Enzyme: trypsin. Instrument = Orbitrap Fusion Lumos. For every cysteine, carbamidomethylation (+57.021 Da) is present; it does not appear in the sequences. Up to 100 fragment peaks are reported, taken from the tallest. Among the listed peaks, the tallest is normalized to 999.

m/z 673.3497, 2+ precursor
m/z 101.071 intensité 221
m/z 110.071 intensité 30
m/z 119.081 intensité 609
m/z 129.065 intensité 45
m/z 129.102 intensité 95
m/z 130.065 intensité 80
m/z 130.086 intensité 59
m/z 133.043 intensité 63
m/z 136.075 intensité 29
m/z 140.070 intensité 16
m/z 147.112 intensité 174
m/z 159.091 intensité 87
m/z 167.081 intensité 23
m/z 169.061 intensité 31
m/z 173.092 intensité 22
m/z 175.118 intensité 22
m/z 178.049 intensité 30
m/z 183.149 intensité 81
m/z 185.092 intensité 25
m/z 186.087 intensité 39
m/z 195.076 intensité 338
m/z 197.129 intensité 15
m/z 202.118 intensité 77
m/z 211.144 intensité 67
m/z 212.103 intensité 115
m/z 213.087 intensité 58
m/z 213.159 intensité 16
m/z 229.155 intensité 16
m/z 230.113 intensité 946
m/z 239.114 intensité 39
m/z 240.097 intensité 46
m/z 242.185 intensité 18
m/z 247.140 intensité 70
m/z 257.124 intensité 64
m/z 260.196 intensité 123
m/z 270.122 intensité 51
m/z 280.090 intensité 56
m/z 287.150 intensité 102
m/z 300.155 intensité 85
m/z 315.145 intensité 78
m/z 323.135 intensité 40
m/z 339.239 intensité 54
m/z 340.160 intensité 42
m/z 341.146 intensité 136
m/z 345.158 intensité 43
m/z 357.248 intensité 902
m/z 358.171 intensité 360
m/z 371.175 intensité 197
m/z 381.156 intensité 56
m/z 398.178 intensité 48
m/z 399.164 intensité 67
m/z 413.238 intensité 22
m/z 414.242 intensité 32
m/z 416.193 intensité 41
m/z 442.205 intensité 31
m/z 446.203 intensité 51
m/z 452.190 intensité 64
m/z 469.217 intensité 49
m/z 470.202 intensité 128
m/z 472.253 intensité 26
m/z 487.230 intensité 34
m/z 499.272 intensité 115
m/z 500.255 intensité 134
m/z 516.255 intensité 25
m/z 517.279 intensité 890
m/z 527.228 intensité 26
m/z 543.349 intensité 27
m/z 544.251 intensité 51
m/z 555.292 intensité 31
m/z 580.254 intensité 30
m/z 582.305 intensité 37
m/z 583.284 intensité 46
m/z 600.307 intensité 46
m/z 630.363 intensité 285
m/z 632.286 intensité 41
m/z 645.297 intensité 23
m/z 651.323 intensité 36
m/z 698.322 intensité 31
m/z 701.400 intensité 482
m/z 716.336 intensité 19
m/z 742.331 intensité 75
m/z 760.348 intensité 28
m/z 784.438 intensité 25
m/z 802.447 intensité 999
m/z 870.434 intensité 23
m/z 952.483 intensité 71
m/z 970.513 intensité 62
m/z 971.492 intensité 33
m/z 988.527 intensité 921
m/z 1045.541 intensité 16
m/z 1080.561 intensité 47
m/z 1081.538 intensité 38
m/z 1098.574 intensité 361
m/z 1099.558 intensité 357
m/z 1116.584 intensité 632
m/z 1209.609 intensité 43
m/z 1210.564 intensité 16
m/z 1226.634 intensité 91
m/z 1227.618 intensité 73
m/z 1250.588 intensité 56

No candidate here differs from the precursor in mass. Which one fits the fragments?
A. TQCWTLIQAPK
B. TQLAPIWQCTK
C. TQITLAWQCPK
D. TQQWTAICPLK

D

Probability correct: 0.99
Ions assigned: 147.112 is y1 +K, 260.196 is y2 +L, 357.248 is y3 +P, 517.279 is y4 +C, 630.363 is y5 +I, 701.400 is y6 +A, 802.447 is y7 +T, 988.527 is y8 +W, 1116.584 is y9 +Q, 230.113 is b2 +TQ, 358.171 is b3 +Q, 544.251 is b4 +W, 645.297 is b5 +T, 716.336 is b6 +A, 129.102 is y1-H2O, 130.086 is y1-NH3, 242.185 is y2-H2O, 339.239 is y3-H2O, 499.272 is y4-H2O, 500.255 is y4-NH3, 784.438 is y7-H2O, 970.513 is y8-H2O, 971.492 is y8-NH3, 1098.574 is y9-H2O, 1099.558 is y9-NH3, 1226.634 is y10-H2O, 1227.618 is y10-NH3, 212.103 is b2-H2O, 213.087 is b2-NH3, 340.160 is b3-H2O, 341.146 is b3-NH3, 527.228 is b4-NH3, 698.322 is b6-H2O, 202.118 is a2, 516.255 is a4, 173.092 is internal-TA, 183.149 is internal-PL-CO, 211.144 is internal-PL, 257.124 is internal-QQ, 287.150 is internal-QW-CO, 315.145 is internal-QW, 345.158 is internal-AIC, 371.175 is internal-ICP, 416.193 is internal-QWT, 446.203 is internal-TAIC, 472.253 is internal-WTAI, 487.230 is internal-QWTA, 101.071 is immonium Q, 133.043 is immonium C(cam), 159.091 is immonium W